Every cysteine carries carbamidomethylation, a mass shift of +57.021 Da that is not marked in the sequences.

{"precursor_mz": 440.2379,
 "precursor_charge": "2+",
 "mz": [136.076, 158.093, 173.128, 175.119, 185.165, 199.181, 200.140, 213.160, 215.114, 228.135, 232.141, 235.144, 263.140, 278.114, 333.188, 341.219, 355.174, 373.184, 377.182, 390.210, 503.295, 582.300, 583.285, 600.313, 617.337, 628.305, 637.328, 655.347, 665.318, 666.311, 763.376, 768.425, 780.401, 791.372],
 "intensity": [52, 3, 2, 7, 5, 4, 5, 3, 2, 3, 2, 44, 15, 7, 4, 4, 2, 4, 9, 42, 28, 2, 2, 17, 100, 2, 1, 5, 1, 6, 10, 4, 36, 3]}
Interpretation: VYNLGTGR (confidence 99%)
Modifications: none
Molecular formula: C38H62N12O12
Calculated mass: 878.4610 Da
Precursor mass error: +0.3 ppm
Matched intensity: 90%
Backbone bonds with an ion: 7 of 7
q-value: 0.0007
Order not shown by the fragments: none
Annotated peaks:
- y1 +R, 175.119
- y2 +G, 232.141
- y3 +T, 333.188
- y4 +G, 390.210
- y5 +L, 503.295
- y6 +N, 617.337
- y7 +Y, 780.401
- b2 +VY, 263.140
- b3 +N, 377.182
- y1-NH3, 158.093
- y2-NH3, 215.114
- y4-NH3, 373.184
- y6-NH3, 600.313
- y7-NH3, 763.376
- a2, 235.144
- internal NL-CO, 200.140
- internal NL, 228.135
- internal YN, 278.114
- Imm-Y, 136.076

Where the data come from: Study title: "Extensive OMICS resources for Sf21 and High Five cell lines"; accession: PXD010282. The study's record names Spodoptera frugiperda and Trichoplusia ni. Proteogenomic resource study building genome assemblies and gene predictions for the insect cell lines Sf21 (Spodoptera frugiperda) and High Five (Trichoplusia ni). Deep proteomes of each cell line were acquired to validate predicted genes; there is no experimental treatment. Sample conditions: strain: High Five; material: cells; extract: tryptic peptides, high pH reversed-phase prefractionated; method: MaxQuant Andromeda peak list, HCD FTMS. The digesting enzyme was trypsin. Multiply charged fragments may be listed at their singly charged m/z, since the data were charge-deconvoluted.